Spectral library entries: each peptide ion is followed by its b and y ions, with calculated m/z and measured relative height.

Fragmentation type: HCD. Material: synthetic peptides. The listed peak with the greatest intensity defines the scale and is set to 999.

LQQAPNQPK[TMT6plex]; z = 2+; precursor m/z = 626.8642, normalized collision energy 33
    1011.578 / 77 "y7"
    883.520 / 211 "y6"
    812.483 / 999 "y5"
    715.430 / 58 "y4"
    601.387 / 96 "y3"
    473.328 / 615 "y2"
    442.264 / 135 "y6++"
    441.246 / 192 "b4"
    406.745 / 327 "y5++"
    376.276 / 58 "y1"
    370.208 / 307 "b3"
    242.150 / 307 "b2"

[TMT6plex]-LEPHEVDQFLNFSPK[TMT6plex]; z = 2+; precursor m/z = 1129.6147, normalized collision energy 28
    1786.932 / 90 "y13"
    1552.821 / 100 "y11"
    1324.673 / 90 "b9"
    1209.683 / 140 "y8"
    1177.605 / 70 "b8"
    1049.547 / 290 "b7"
    934.556 / 200 "y6"
    893.970 / 100 "y13++"
    835.451 / 150 "b5"
    821.472 / 180 "y5"
    776.914 / 60 "y11++"
    707.429 / 200 "y4"
    706.409 / 80 "b4"
    569.350 / 40 "b3"
    560.361 / 320 "y3"
    473.328 / 999 "y2"
    472.297 / 969 "b2"
    376.276 / 70 "y1"
    343.254 / 150 "b1"

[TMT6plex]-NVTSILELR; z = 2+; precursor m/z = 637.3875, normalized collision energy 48
    1099.656 / 30 "b8"
    986.572 / 30 "b7"
    930.562 / 40 "y8"
    857.529 / 90 "b6"
    831.493 / 70 "y7"
    744.445 / 280 "b5"
    730.446 / 80 "y6"
    643.414 / 40 "y5"
    631.361 / 859 "b4"
    544.329 / 370 "b3"
    530.330 / 90 "y4"
    443.282 / 330 "b2"
    417.246 / 60 "y3"
    344.213 / 769 "b1"
    288.203 / 989 "y2"
    175.119 / 999 "y1"